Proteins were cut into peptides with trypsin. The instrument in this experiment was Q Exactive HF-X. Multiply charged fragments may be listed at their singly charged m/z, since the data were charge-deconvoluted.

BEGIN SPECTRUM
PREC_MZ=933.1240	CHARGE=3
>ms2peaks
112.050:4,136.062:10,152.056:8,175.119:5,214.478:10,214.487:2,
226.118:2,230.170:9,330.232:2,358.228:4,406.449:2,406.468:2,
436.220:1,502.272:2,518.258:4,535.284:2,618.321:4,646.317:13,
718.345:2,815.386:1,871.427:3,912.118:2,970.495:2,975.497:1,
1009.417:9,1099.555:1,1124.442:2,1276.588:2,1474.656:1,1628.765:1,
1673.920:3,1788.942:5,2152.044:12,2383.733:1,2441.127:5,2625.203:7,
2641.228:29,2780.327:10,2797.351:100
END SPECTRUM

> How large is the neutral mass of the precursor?
With 1.00728 as the proton mass, (m/z − 1.00728) × 3 = 2796.350 Da.

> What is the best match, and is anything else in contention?
[TMT6plex]-QC[Carbamidomethyl]QPQVQAFK[TMT6plex]DC[Carbamidomethyl]MSEQQAR (confidence 99%)

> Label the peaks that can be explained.
2797.351 prec, 646.317 b_3, 2152.044 y_16, 230.170 whole tag, 1009.417 y_8, 1788.942 b_11, 175.119 y_1, 618.321 a_3, 518.258 b_2, 358.228 b_1, 1673.920 b_10, 871.427 b_5, 330.232 a_1, 502.272 y_4, 718.345 y_6, 1124.442 y_9, 970.495 b_6, 1628.765 y_11

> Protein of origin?
Cytochrome c oxidase assembly factor 4 homolog, mitochondrial (COA4, Q9NYJ1), residues 53 to 71.

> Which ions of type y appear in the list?
y1, y4, y6, y8, y9, y11 and y16.